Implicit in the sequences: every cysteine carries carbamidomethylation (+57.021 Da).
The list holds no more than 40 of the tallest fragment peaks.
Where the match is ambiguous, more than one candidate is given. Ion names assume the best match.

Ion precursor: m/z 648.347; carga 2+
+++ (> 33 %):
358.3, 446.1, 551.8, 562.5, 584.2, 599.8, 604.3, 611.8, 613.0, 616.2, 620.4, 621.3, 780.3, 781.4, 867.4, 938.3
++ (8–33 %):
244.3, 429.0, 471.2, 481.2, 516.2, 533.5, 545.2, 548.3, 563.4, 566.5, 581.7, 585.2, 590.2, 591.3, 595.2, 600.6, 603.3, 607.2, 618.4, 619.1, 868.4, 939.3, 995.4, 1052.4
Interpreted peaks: 358.3 y3 +NPK; 471.2 y4 +I; 584.2 y5 +L; 780.3 y7 +PV; 867.4 y8 +S; 995.4 y9 +Q; 429.0 b4; 516.2 b5 +S; 938.3 b9; 1052.4 b10 +N; 595.2 b6-H2O; 585.2 y5 isotope; 781.4 y7 isotope; 868.4 y8 isotope; 939.3 b9 isotope
Match: GNEQSPVLINPK
ID confidence: near certain, 99%
Molecular formula: C56H94N16O19
Calculated mass: 1294.6881 Da
Explained intensity: 41%
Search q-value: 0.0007
Protein match: Translation related protein (yhhJ, Q88CH3)
Protein's organism: Pseudomonas putida
Neutral mass: 1294.679 Da
Order not shown by the fragments: G1-E3, P6-V7, P11-K12

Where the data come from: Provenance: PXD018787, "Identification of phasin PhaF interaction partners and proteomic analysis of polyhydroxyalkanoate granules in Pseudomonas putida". The sample is from Pseudomonas putida KT2440. The sample: strain: KT2440; material: PHA granules; medium: M63 nitrogen-limited minimal medium with 15 mM sodium octanoate; time: 24 hours; extract: glycerol gradient granule isolation. Digested with trypsin. Instrument: LTQ Orbitrap Velos, CID. Expect fragment mass errors of up to 0.5 m/z.